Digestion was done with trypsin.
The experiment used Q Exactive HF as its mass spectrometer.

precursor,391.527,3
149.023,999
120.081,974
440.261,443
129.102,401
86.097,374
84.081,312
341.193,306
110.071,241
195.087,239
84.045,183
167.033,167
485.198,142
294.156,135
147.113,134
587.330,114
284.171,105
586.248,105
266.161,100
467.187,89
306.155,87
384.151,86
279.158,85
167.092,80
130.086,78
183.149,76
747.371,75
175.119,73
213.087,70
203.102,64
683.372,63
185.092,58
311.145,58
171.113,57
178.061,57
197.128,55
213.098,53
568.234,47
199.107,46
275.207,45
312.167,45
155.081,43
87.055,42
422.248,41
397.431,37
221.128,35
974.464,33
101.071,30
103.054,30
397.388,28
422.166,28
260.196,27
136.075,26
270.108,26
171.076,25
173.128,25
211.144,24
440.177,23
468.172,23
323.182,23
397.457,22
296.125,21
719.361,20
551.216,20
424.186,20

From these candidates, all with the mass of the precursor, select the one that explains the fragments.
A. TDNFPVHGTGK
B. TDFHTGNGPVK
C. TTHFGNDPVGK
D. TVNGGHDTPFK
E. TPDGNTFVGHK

The answer is E, TPDGNTFVGHK. Per candidate, the matched b and y ions number 1 for A, 1 for B, 2 for C, 1 for D and 9 for E.

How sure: 99%
Peak labels:
147.113 y1
284.171 y2
341.193 y3
440.261 y4
587.330 y5
974.464 y9
199.107 b2
485.198 b5
586.248 b6
129.102 y1-H2O
130.086 y1-NH3
266.161 y2-H2O
323.182 y3-H2O
422.248 y4-H2O
296.125 b3-H2O
467.187 b5-H2O
468.172 b5-NH3
568.234 b6-H2O
171.113 a2
270.108 int. PDG
294.156 int. VGH
384.151 int. PDGN
84.081 imm K-NH3
87.055 imm N
110.071 imm H
120.081 imm F